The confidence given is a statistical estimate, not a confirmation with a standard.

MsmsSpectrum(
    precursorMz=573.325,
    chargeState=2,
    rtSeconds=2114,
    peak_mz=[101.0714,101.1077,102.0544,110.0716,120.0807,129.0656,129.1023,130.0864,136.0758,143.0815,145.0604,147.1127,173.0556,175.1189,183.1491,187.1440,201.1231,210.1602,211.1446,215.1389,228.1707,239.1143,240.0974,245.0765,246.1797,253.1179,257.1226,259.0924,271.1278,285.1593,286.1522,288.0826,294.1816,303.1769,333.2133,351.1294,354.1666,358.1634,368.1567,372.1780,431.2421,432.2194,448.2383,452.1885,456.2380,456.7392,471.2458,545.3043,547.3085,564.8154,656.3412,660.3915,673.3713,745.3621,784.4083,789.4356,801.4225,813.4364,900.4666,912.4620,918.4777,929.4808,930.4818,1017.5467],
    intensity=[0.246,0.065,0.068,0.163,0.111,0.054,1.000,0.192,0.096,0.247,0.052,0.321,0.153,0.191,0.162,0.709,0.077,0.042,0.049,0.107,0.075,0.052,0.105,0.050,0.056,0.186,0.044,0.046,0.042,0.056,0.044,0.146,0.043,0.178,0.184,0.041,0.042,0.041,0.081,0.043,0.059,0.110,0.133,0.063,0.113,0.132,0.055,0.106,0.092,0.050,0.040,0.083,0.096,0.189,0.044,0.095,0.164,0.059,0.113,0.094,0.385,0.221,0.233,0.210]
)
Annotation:
y1: 147.1127
y2: 246.1797
y3: 333.2133
y4: 448.2383
y5: 547.3085
y6: 660.3915
y7: 789.4356
y8: 918.4777
y9: 1017.5467
b2: 228.1707
b7: 813.4364
b8: 900.4666
y1-18: 129.1023
y1-17: 130.0864
b2-18: 210.1602
b2-17: 211.1446
a1: 101.1077
p-17^2: 564.8154
internal-EEL-18: 354.1666
internal-VEE: 358.1634
internal-EEL: 372.1780
internal-VEEL: 471.2458
imm(E): 102.0544
Suggested sequence: KVEELVDSVK
Match confidence: 0.99
Mods: none
Theoretical neutral mass: 1144.6340 Da
Intensity explained: 40%
Bond coverage: 9 of 9
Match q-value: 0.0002
Source protein: THO complex subunit 2 (tho2, E2QCS8)
Species: Drosophila melanogaster
Neutral mass: 1144.635 Da
Residues whose order the peaks leave open: none

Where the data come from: The sample analysed here came from Drosophila melanogaster. The proteins were cleaved with trypsin. The instrument was Q Exactive, and the fragmentation method was HCD.